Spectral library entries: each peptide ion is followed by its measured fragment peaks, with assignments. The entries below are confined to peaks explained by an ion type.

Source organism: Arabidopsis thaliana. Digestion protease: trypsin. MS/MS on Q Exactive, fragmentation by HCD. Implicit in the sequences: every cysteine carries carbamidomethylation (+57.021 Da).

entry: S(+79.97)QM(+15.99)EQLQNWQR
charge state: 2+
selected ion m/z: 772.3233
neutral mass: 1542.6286
peak_mz           norm. int. (%)    ion
175.12            27                y1
198.09            9                 b2-H3PO4
277.09            5                 int. M(+15.99)E
296.06            7                 b2
303.18            23                y2
345.12            37                b3-H3PO4
405.14            5                 int. QM(+15.99)E
443.10            8                 b3
474.17            14                b4-H3PO4
489.26            20                y3
586.27            3                 y4-NH3
602.22            17                b5-H3PO4
603.30            45                y4
616.28            4                 y9-NH3(2+)
624.79            12                y9(2+)
679.82            3                 y10-H2O(2+)
700.20            3                 b5
714.33            13                y5-NH3
723.33            100               parent-H3PO4(2+)
731.36            49                y5
763.80            4                 parent-NH3(2+)
813.28            3                 b6
843.37            7                 b7-H3PO4
844.44            42                y6
955.48            6                 y7-NH3
957.41            3                 b8-H3PO4
972.50            27                y7
1083.54           6                 y8-H2O
1084.52           9                 y8-NH3
1101.54           66                y8
1184.58           4                 y9-CH4SO
1248.58           10                y9
1271.55           3                 b10-H3PO4
$$$$
Match confidence: very strong, 99%

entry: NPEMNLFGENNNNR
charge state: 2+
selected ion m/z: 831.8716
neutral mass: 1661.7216
peak_mz           norm. int. (%)    ion
175.12            15                y1
195.08            20                b2-NH3
212.10            44                b2
227.10            10                int. PE
323.14            10                b3-H2O
324.12            17                b3-NH3
341.15            40                b3
455.16            9                 b4-NH3
472.19            15                b4
569.20            14                b5-NH3
586.23            13                b5
631.29            20                y5
682.29            16                b6-NH3
699.32            25                b6
760.33            10                y6
766.33            8                 y13-NH3(2+)
774.85            32                y13(2+)
817.36            90                y7
829.35            11                b7-NH3
846.38            11                b7
947.40            7                 y8-NH3
964.42            100               y8
1077.51           36                y9
1174.53           8                 y10-NH3
1191.55           60                y10
1322.59           46                y11
1451.62           11                y12
$$$$
Match confidence: very strong, 99%

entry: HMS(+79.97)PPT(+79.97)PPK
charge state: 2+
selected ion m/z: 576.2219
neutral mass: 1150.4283
peak_mz           norm. int. (%)    ion
129.10            5                 y1-H2O
130.09            2                 y1-NH3
147.11            4                 y1
226.15            4                 y2-H2O
241.11            3                 a2
244.17            13                y2
269.11            22                b2
323.21            3                 y3-H2O
338.13            21                b3-H3PO4
341.22            63                y3
376.13            2                 int. PPT(+79.97)
405.65            2                 b7-H3PO4(2+)
424.26            7                 y4-H3PO4
435.18            2                 b4-H3PO4
436.10            14                b3
527.23            100               parent-H3PO4(2+)
618.37            8                 y6-H3PO4
698.33            2                 y6-H2O
713.25            38                b6-H3PO4
716.34            17                y6
785.36            6                 y7-H3PO4
883.33            3                 y7
916.39            5                 y8-H3PO4
1014.38           2                 y8
$$$$
Match confidence: very strong, 99%